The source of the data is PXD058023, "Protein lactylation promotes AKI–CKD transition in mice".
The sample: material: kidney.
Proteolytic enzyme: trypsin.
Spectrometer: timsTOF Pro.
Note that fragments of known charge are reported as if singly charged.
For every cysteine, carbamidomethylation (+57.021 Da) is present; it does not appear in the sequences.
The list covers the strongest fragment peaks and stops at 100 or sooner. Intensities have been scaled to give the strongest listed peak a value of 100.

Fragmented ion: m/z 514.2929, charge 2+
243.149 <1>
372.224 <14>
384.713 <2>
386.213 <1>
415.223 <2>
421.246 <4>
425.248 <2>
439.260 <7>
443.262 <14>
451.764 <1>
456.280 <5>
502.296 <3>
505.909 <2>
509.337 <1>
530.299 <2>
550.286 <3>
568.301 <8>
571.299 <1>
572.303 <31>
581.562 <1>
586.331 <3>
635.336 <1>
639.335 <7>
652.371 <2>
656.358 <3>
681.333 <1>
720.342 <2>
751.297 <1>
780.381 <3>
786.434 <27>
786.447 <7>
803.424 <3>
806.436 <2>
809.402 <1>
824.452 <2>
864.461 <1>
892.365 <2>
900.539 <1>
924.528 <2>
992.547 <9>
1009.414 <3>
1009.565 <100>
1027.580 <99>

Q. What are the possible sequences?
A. {"QLK(+86.04)EAPAGK": "90%"}

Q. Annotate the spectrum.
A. 372.224 (y4); 384.713 (y7-H2O(2+)); 439.260 (b3-NH3); 443.262 (y5); 456.280 (b3); 568.301 (b4-NH3); 572.303 (y6); 639.335 (b5-NH3); 656.358 (b5); 786.434 (y7); 806.436 (b7-H2O); 824.452 (b7); 1027.580 (p)

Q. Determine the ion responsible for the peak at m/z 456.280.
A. That peak, m/z 456.280, is b3: the first 3 residues (QLK), charge 1+.